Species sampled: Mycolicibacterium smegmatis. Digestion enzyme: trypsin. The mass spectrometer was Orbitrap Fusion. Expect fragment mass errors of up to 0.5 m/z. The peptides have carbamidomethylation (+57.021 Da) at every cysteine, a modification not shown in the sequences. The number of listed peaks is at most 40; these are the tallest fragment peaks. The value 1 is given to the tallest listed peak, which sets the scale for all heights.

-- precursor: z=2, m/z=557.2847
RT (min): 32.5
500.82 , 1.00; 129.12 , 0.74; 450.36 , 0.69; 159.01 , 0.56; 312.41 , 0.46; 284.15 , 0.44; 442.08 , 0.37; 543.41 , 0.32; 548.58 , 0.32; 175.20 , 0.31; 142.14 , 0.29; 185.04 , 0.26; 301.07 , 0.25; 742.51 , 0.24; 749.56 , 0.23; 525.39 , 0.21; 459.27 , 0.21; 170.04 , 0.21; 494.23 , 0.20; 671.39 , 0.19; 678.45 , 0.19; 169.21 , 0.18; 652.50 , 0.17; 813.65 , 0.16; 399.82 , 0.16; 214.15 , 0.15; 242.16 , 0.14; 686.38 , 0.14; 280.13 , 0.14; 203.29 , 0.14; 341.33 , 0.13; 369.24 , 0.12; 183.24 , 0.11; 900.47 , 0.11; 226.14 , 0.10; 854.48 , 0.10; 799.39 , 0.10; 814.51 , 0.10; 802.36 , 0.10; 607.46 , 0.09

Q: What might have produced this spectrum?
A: WNAAIM[Oxidation]VHR 0.99

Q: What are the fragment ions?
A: [(312.41, "y2"), (284.15, "b2-NH3"), (548.58, "precursor-H2O^2"), (175.20, "y1"), (301.07, "b2"), (742.51, "y6"), (671.39, "y5"), (813.65, "y7"), (686.38, "b6-NH3"), (814.51, "y7 M+1"), (802.36, "b7")]

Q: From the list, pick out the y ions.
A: y1, y2, y5, y6 and y7.

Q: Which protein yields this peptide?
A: Pyruvate dehydrogenase E1 component (aceE, A0R0B0), residues 115 to 123.

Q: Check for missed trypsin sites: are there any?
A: None.

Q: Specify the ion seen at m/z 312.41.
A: The peak at m/z 312.41 is y2: the last 2 residues (HR), charge 1+.